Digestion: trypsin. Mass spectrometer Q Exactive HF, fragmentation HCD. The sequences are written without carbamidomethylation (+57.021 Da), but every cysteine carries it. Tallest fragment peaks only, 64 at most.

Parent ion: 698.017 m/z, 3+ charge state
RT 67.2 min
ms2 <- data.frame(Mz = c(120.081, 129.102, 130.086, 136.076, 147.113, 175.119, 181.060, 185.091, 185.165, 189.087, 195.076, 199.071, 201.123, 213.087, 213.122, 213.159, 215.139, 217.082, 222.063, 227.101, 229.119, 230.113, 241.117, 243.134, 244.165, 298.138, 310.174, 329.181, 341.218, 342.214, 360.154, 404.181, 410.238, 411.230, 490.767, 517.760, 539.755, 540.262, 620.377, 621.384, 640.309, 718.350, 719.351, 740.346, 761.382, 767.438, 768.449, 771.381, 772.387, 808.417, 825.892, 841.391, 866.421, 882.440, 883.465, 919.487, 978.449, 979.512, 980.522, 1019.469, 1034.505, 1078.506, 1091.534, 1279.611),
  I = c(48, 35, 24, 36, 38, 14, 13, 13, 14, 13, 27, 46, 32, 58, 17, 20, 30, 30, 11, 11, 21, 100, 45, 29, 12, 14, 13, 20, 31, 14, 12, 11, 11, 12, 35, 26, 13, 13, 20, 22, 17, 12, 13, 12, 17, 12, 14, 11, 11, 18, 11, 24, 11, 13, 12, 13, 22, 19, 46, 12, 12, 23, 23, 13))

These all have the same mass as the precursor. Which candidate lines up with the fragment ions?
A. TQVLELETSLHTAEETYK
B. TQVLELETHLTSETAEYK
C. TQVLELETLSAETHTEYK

A - TQVLELETSLHTAEETYK.

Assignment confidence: very strong
Peaks accounted for:
| m/z | ion |
|---|---|
| 147.11 | y1 |
| 310.17 | y2 |
| 540.26 | y4 |
| 740.35 | y6 |
| 841.39 | y7 |
| 978.45 | y8 |
| 1091.53 | y9 |
| 1279.61 | y11 |
| 640.31 | y11++ |
| 761.38 | y13++ |
| 825.89 | y14++ |
| 882.44 | y15++ |
| 230.11 | b2 |
| 329.18 | b3 |
| 129.10 | y1-H2O |
| 130.09 | y1-NH3 |
| 213.09 | b2-NH3 |
| 341.22 | QVL internal |
| 136.08 | imm. Y |